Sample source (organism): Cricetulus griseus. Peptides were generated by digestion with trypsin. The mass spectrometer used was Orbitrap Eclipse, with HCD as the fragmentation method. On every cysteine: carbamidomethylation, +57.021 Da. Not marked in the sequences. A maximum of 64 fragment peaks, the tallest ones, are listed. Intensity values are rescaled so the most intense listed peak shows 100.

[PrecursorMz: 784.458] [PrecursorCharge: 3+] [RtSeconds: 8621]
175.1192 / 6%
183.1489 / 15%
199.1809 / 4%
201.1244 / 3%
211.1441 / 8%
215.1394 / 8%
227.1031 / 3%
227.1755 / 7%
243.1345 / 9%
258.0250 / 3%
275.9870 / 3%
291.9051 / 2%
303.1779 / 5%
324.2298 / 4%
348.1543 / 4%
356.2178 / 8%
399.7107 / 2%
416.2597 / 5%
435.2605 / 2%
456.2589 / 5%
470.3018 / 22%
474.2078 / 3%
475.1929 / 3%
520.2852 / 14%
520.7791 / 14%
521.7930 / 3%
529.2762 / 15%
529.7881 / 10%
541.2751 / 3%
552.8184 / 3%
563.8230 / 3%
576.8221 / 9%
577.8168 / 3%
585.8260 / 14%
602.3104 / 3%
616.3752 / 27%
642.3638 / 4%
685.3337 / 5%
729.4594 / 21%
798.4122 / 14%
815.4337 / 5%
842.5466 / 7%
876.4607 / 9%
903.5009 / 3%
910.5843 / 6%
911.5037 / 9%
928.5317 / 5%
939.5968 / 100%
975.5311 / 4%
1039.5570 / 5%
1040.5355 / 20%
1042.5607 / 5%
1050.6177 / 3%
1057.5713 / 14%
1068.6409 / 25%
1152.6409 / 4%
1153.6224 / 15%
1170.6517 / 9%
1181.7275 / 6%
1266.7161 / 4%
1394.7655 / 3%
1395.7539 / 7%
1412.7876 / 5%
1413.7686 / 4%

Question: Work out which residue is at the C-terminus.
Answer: Residue: arginine (R).

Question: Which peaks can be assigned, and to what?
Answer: 175.1192 -> y1, 303.1779 -> y2, 416.2597 -> y3, 616.3752 -> y5, 729.4594 -> y6, 842.5466 -> y7, 939.5968 -> y8, 470.3018 -> y8++, 1068.6409 -> y9, 1181.7275 -> y10, 815.4337 -> b7, 928.5317 -> b8, 1057.5713 -> b9, 1170.6517 -> b10, 585.8260 -> b10++, 642.3638 -> b11++, 1412.7876 -> b12, 1050.6177 -> y9-H2O, 474.2078 -> b4-H2O, 475.1929 -> b4-NH3, 685.3337 -> b6-NH3, 798.4122 -> b7-NH3, 399.7107 -> b7-NH3++, 911.5037 -> b8-NH3, 456.2589 -> b8-NH3++, 1039.5570 -> b9-H2O, 1040.5355 -> b9-NH3, 520.2852 -> b9-H2O++, 520.7791 -> b9-NH3++, 1152.6409 -> b10-H2O, 1153.6224 -> b10-NH3, 576.8221 -> b10-H2O++, 1266.7161 -> b11-NH3, 1394.7655 -> b12-H2O, 1395.7539 -> b12-NH3, 903.5009 -> b16-NH3++, 183.1489 -> int. PL-CO, 199.1809 -> int. LI-CO, 201.1244 -> int. LS, 211.1441 -> int. PL, 215.1394 -> int. LE-CO, 227.1031 -> int. PE, 227.1755 -> int. LI, 243.1345 -> int. LE, 324.2298 -> int. PLI, 356.2178 -> int. ILE

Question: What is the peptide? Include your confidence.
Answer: QPEHPLILELLEPLLSIIQR
ID confidence: very strong, 99%
Close rivals: n/a

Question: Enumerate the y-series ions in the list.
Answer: y1, y2, y3, y5, y6, y7, y8, y9 and y10.

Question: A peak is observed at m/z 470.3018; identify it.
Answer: m/z 470.3018 is labelled y8++, which refers to the last 8 residues (PLLSIIQR), charge 2+.

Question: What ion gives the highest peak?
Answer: That's y8 at m/z 939.5968, in other words the last 8 residues (PLLSIIQR), charge 1+.